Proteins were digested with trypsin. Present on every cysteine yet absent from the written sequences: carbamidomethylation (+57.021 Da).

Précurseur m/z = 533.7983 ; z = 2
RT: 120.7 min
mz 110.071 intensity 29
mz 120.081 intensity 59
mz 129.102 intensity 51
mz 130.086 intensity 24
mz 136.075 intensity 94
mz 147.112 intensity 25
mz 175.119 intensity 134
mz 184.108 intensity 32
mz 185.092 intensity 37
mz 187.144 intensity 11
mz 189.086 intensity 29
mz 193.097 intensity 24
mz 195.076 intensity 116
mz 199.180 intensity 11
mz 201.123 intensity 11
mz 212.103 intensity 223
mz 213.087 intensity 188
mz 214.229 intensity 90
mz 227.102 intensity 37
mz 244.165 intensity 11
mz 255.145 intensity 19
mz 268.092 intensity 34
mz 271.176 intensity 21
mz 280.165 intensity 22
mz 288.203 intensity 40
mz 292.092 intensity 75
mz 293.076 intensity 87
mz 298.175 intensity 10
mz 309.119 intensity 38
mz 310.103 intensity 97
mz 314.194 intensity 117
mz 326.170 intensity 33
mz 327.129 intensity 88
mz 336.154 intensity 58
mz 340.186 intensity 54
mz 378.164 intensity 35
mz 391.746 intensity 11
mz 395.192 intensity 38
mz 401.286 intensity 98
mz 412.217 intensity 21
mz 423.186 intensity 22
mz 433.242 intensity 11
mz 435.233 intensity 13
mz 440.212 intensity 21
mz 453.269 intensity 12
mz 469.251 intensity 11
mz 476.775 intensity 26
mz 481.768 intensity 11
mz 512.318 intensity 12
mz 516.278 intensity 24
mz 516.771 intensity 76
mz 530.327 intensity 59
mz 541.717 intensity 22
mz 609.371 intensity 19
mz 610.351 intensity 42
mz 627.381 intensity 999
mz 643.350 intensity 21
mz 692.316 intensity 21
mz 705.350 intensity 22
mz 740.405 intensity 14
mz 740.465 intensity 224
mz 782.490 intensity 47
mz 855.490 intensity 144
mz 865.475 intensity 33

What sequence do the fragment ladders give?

A neutral mass of 1065.582 Da follows from the precursor at m/z 533.7983 with charge 2+.

Series: y; read from: C-terminus; start: water plus a proton (19.018):
y1 175.119: +156.101 = R
y2 288.203: +113.084 = L/I
y3 401.286: +113.083 = L/I
y4 530.327: +129.041 = E
y5 627.381: +97.054 = P
y6 740.465: +113.084 = L/I
y7 855.490: +115.025 = D
Subtract the last y ion from the whole peptide (MH+): 211.10 = possibly N + P (order not shown)

b ions, from the N-terminus, starting at a proton (1.007):
b2 212.103: +211.096 = possibly N + P (order not shown)
b3 327.129: +115.026 = D
b4 440.212: +113.083 = L/I

Together the steps give [211.096]DLPELLR, with each open stretch written as its mass. L = Leu or Ile.

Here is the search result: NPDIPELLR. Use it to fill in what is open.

- NP: calculated 211.096, observed 211.096
The whole peptide comes to 1065.582 Da, against 1065.582 measured.

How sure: 0.99
Ions assigned: {"y(1)": 175.119, "y(2)": 288.203, "y(3)": 401.286, "y(4)": 530.327, "y(5)": 627.381, "y(5)^2+": 314.194, "y(6)": 740.465, "y(7)": 855.490, "y(8)^2+": 476.775, "b(2)": 212.103, "b(3)": 327.129, "b(4)": 440.212, "y(2)-NH3": 271.176, "y(4)-H2O": 512.318, "y(5)-H2O": 609.371, "y(5)-NH3": 610.351, "b(2)-NH3": 195.076, "b(3)-H2O": 309.119, "b(3)-NH3": 310.103, "b(4)-NH3": 423.186, "a(2)": 184.108, "a(4)": 412.217, "internal PD-CO": 185.092, "internal PD": 213.087, "internal PE": 227.102, "internal PDI": 326.170, "internal IPE": 340.186, "internal IPEL": 453.269}